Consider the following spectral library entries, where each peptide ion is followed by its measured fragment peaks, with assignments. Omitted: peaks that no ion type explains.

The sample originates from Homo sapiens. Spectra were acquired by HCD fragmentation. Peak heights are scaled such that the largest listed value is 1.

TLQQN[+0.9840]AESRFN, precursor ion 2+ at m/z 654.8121
1094.486 0.116 = y9, 1077.463 0.150 = y9-NH3, 966.426 0.324 = y8, 949.407 0.225 = y8-NH3, 838.369 0.597 = y7,
821.343 0.217 = y7-NH3, 723.342 0.480 = y6, 706.315 0.166 = y6-NH3, 652.306 0.265 = y5, 635.281 0.105 = y5-NH3,
538.741 0.198 = y9-H2O^2, 523.262 0.388 = y4, 506.235 0.043 = y4-NH3, 343.197 0.046 = b3, 257.124 0.134 = QQ internal,
215.139 0.271 = b2, 201.087 0.116 = AE internal, 187.144 1.000 = a2, 187.071 0.042 = N[+0.9840]A internal, 173.092 0.092 = AE-CO internal,
159.076 0.109 = N[+0.9840]A-CO internal, 133.061 0.455 = y1, 120.081 0.140 = F immonium, 102.055 0.294 = E immonium, 101.071 0.540 = Q immonium
Chance of being right: 99%

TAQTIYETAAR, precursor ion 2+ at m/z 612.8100
1052.531 0.051 = y9, 924.477 0.398 = y8, 823.432 0.291 = y7, 710.347 1.000 = y6, 547.283 0.187 = y5,
497.270 0.152 = b5-H2O, 418.240 0.189 = y4, 402.198 0.075 = b4, 384.186 0.068 = b4-H2O, 317.192 0.038 = y3,
301.148 0.081 = b3, 230.112 0.046 = QT internal, 212.104 0.033 = QT-H2O internal, 175.119 0.032 = y1, 173.092 0.193 = b2,
145.097 0.182 = a2, 136.076 0.042 = Y immonium
Chance of being right: 90%

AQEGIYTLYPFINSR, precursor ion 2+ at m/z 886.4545
1572.805 0.085 = y13, 1443.765 0.118 = y12, 1387.727 0.059 = y11 M+1, 1386.734 0.058 = y11, 1273.657 0.771 = y10,
1110.593 0.507 = y9, 1009.546 0.323 = y8, 896.462 0.702 = y7, 733.399 1.000 = y6, 716.369 0.086 = y6-NH3,
499.250 0.060 = b5, 471.256 0.181 = a5, 386.168 0.223 = b4, 376.193 0.157 = y3, 369.139 0.156 = b4-NH3,
329.146 0.121 = b3, 315.132 0.096 = QEG internal, 300.155 0.154 = EGI internal, 282.144 0.058 = EGI-H2O internal, 262.151 0.058 = y2,
258.108 0.097 = QE internal, 245.128 0.077 = PF internal, 200.103 0.641 = b2, 187.071 0.093 = EG internal, 183.076 0.215 = b2-NH3,
175.119 0.146 = y1, 136.076 0.411 = Y immonium, 120.081 0.214 = F immonium, 101.071 0.106 = Q immonium
Chance of being right: 99%

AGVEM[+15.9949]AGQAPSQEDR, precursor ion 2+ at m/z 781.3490
1271.576 0.062 = y12-CH4SO M+1, 1270.570 0.049 = y12-CH4SO, 1205.513 0.131 = y11, 1141.521 0.167 = y11-CH4SO, 1058.483 0.621 = y10,
987.446 0.880 = y9, 930.425 0.205 = y8, 912.418 0.056 = y8-H2O, 831.371 0.029 = b9, 802.368 0.500 = y7,
767.370 0.063 = b9-CH4SO, 749.348 0.092 = prec-CH4SO^2, 731.330 1.000 = y6, 714.310 0.071 = y6-NH3, 634.281 0.083 = y5,
632.270 0.036 = b7, 575.247 0.056 = b6, 568.272 0.029 = b7-CH4SO, 557.218 0.031 = PSQED internal, 547.253 0.073 = a6,
511.249 0.115 = b6-CH4SO, 504.212 0.087 = b5, 442.194 0.054 = PSQE internal, 440.213 0.114 = b5-CH4SO, 419.187 0.073 = y3,
404.159 0.074 = M[+15.9949]AGQ internal, 376.153 0.044 = VEM[+15.9949] internal, 357.175 0.131 = b4, 348.122 0.064 = EM[+15.9949]A internal, 330.111 0.086 = EM[+15.9949]A-H2O internal,
329.182 0.046 = a4, 290.145 0.119 = y2, 277.084 0.145 = EM[+15.9949] internal, 259.074 0.085 = EM[+15.9949]-H2O internal, 257.124 0.081 = AGQ internal,
229.118 0.049 = VE internal, 228.133 0.192 = b3, 219.079 0.075 = M[+15.9949]A internal, 191.084 0.041 = M[+15.9949]A-CO internal, 175.118 0.247 = y1
Chance of being right: 99%